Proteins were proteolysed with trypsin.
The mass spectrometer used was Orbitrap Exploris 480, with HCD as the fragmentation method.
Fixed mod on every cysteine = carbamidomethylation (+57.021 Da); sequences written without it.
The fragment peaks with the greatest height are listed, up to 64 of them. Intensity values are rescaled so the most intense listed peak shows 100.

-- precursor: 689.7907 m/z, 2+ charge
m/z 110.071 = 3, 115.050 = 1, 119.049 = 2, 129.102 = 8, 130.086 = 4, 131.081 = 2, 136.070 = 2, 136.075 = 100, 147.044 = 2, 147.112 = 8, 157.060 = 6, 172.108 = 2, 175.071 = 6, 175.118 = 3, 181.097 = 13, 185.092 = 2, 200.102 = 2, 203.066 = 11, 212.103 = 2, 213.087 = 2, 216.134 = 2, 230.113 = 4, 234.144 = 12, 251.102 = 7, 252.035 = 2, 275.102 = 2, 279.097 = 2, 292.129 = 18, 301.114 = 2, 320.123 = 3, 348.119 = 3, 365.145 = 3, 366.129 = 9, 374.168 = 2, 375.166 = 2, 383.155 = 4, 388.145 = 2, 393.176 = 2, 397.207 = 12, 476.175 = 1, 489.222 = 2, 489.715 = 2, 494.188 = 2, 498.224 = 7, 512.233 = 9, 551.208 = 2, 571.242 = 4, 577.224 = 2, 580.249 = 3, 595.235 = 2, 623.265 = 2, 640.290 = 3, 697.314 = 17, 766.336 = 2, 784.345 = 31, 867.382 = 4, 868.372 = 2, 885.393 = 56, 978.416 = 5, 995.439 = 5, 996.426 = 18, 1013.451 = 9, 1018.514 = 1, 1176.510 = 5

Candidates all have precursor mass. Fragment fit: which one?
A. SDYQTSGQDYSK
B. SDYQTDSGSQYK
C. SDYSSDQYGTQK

A, sequence SDYQTSGQDYSK. The b and y ions that match come to 14 for A, 9 for B and 5 for C.

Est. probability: 99%
Assignments:
129.10: y(1)-H2O
130.09: y(1)-NH3
136.08: Imm-Y
147.11: y(1)
175.07: a(2)
203.07: b(2)
212.10: internal QT-H2O
216.13: y(2)-H2O
230.11: internal QT
234.14: y(2)
251.10: internal YS
279.10: internal DY
292.13: internal YQ
301.11: internal GQD
348.12: b(3)-H2O
366.13: b(3)
374.17: internal QTSG
375.17: internal YQT-H2O
388.15: internal SGQD
393.18: internal YQT
397.21: y(3)
476.18: b(4)-H2O
494.19: b(4)
498.22: y(9)-H2O²⁺
512.23: y(4)
577.22: b(5)-H2O
580.25: y(10)-NH3²⁺
595.24: b(5)
623.27: y(5)-NH3
640.29: y(5)
697.31: y(6)
766.34: y(7)-H2O
784.35: y(7)
867.38: y(8)-H2O
868.37: y(8)-NH3
885.39: y(8)
995.44: y(9)-H2O
996.43: y(9)-NH3
1013.45: y(9)
1176.51: y(10)